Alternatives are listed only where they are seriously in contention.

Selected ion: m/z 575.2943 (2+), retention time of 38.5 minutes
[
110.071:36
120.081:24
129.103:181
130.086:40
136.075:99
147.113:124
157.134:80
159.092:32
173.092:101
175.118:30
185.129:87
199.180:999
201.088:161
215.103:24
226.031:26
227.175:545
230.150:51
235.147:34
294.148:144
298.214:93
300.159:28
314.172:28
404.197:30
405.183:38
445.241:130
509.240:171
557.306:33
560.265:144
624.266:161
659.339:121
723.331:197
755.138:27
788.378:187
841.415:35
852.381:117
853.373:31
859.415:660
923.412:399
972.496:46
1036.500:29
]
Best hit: LLAEVDSQM(+15.99)K
Probability correct: 99%
Calculated mass: 1148.5747 Da; Precursor mass error: -0.6 ppm; Matched intensity: 92%; From protein: NADH:ubiquinone reductase (non-electrogenic) (A0A3Q7HCS1); Residues: 967-976; Protein's organism: Solanum lycopersicum; Residues whose order the peaks leave open: S7-Q8
Fragment ions: 199.180 (a2), 859.415 (y8-CH4SO), 227.175 (b2), 923.412 (y8), 723.331 (y6), 788.378 (y7-CH4SO), 129.103 (y1-H2O), 509.240 (y4), 201.088 (int AE), 624.266 (y5), 294.148 (y2), 560.265 (y5-CH4SO), 445.241 (y4-CH4SO), 147.113 (y1), 659.339 (y6-CH4SO), 852.381 (y7), 173.092 (int AE-CO), 298.214 (b3), 185.129 (int LA), 157.134 (int LA-CO), 230.150 (y2-CH4SO), 972.496 (y9-CH4SO), 130.086 (y1-NH3), 405.183 (y3-NH3), 404.197 (y3-H2O), 1036.500 (y9), 314.172 (int LAE), 215.103 (int VD)

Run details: The sample comes from Solanum lycopersicum. Sample details: strain: Micro-Tom; material: stamens from 10 mm floral buds. The enzyme used for digestion was trypsin. The instrument was Q Exactive.